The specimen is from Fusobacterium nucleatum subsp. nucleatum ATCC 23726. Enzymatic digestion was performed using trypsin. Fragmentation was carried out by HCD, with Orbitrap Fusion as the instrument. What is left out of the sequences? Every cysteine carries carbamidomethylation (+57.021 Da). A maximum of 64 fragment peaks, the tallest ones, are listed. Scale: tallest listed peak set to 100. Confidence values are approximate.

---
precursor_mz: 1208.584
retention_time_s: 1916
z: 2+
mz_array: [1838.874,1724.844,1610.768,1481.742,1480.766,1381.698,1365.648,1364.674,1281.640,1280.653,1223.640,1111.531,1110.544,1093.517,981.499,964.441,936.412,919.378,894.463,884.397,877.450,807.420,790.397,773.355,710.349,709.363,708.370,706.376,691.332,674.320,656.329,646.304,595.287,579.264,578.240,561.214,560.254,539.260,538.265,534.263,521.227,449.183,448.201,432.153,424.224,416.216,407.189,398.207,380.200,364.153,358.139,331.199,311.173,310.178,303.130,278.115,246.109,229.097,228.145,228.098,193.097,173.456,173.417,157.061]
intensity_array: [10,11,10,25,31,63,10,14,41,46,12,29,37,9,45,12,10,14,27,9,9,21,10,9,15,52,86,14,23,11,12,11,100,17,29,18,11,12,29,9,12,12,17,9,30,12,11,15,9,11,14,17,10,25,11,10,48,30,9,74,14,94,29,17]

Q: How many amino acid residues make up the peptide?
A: Its length is 23 residues.

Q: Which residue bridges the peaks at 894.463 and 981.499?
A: Between the peaks lies a gap of 87.036, matching serine (S), for which the residue mass is 87.032.

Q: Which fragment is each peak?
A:
- 310.178: y2
- 424.224: y3
- 538.265: y4
- 595.287: y5
- 708.370: y6
- 894.463: y8
- 981.499: y9
- 1110.544: y10
- 1223.640: y11
- 1280.653: y12
- 1381.698: y13
- 1480.766: y14
- 246.109: b3
- 416.216: b5
- 936.412: b9
- 407.189: y3-17
- 877.450: y8-17
- 1093.517: y10-17
- 1364.674: y13-17
- 157.061: b2-18
- 228.098: b3-18
- 398.207: b5-18
- 919.378: b9-17
- 278.115: int(YN)
- 358.139: int(NNE)
- 449.183: int(GYNN)

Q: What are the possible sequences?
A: SSAIGYNNEVTGLESSVLGNNYK
Chance of being right: 0.99

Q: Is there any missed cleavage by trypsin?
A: There are none.

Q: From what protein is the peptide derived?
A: Hep/Hag repeat protein (HMPREF0397_0591, D5RBK6), residues 108 to 130.

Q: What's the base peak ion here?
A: m/z 595.287 is due to y5, that is, the last 5 residues (GNNYK), charge 1+.

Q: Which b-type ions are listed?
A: b3, b5 and b9.